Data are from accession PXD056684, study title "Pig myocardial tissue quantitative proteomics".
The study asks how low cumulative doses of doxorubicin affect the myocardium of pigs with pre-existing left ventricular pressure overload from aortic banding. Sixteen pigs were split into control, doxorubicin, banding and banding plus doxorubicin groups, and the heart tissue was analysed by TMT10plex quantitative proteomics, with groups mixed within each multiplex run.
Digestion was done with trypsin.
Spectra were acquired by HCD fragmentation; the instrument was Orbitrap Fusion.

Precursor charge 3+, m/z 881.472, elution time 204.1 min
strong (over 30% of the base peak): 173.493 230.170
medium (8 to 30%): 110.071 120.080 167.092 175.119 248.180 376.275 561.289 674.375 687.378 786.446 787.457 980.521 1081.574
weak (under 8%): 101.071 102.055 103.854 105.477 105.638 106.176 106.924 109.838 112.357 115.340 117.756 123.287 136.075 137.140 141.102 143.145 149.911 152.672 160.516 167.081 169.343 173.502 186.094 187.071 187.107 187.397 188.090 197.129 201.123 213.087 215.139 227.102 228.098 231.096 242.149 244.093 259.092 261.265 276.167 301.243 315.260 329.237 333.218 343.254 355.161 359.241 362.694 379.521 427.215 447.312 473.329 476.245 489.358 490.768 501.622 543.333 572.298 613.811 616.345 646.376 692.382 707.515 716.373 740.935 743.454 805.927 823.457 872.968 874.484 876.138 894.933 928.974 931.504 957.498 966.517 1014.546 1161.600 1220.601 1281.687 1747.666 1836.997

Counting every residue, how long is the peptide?
A total of 22 residues.

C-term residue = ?
Arginine [R].

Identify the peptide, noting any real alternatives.
1. [+229.1629]-MAEILSGTETVSLTH[+57.0215]VAQEALR, fairly high

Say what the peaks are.
101.071 immonium Q
102.055 immonium E
110.071 immonium H
175.119 y1
230.170 tag ion
333.218 a1
359.241 y3
490.768 y8++
561.289 b3
616.345 y5
646.376 a4
674.375 b4
687.378 y6
786.446 y7
787.457 b5
805.927 y14++
874.484 b6
931.504 b7
980.521 y8
1014.546 b8-H2O
1081.574 y9
1161.600 b9
1281.687 y11